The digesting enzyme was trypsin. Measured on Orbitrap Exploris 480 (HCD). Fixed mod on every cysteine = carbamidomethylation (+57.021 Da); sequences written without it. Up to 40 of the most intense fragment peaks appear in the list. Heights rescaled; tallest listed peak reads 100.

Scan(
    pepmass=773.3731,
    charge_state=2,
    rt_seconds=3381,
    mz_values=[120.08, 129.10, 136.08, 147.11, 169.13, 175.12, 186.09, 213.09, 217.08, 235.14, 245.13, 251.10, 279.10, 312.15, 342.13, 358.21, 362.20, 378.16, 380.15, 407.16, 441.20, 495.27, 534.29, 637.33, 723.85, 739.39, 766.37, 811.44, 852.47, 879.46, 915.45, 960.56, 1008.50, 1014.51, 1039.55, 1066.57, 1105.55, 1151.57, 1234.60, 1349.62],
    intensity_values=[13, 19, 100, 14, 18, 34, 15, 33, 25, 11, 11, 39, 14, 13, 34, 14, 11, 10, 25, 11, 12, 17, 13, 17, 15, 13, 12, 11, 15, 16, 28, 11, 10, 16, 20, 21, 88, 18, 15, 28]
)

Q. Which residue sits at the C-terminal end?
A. It is arginine (R).

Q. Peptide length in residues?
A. The peptide has 13 residues.

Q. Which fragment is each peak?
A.
y1	175.12
y5	637.33
y6	766.37
y7	879.46
y8	1008.50
y9	1105.55
y10	1234.60
y11	1349.62
y12²⁺	723.85
b3	312.15
b4	441.20
a2	169.13
int PD	213.09
int YD-CO	251.10
int YD	279.10
int PDE	342.13
imm(Y)	136.08

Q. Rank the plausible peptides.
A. {"VPDEPELEALYDR": "almost certain, 99%"}

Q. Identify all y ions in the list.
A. y1, y5, y6, y7, y8, y9, y10, y11 and y12.

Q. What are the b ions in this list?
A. b3 and b4.